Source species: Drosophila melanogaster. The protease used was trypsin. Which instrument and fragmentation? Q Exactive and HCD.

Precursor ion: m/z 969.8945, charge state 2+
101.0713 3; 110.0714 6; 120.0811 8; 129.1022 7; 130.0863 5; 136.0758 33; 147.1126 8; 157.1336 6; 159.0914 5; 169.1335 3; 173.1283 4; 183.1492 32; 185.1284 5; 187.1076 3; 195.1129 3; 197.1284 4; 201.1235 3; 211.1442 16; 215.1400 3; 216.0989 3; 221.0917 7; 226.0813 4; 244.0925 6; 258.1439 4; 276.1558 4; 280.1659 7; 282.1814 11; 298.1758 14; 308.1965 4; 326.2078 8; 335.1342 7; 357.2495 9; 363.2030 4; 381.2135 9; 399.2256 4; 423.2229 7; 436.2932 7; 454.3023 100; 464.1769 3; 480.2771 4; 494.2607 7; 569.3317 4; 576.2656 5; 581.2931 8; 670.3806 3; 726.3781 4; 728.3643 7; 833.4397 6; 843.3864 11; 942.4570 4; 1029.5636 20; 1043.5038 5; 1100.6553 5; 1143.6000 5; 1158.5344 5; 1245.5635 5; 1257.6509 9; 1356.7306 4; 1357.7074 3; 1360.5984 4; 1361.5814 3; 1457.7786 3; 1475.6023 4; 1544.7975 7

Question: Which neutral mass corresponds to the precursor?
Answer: First m/z − 1.00728, then × 2: 1937.774 Da.

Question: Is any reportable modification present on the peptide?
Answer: No.

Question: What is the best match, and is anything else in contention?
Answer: YGNEDDSDTVDFSAFEK (very strong)

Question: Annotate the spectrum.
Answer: imm(Y) at 136.0758, y7 at 843.3864, y5 at 581.2931, y1 at 147.1126, imm(F) at 120.0811, y6 at 728.3643, b3 at 335.1342, y4 at 494.2607, b2 at 221.0917, y3 at 423.2229, y1-H2O at 129.1022, y1-NH3 at 130.0863, y11 at 1245.5635, y10 at 1158.5344, y9 at 1043.5038, y2-H2O at 258.1439, y8 at 942.4570, y2 at 276.1558, y12 at 1360.5984, b4 at 464.1769

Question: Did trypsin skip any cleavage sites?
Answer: No missed cleavages.

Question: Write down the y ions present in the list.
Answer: y1, y2, y3, y4, y5, y6, y7, y8, y9, y10, y11 and y12.

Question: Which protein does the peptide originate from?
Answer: J domain-containing protein CG6693 (CG6693, Q9VGR7), residues 252 to 268.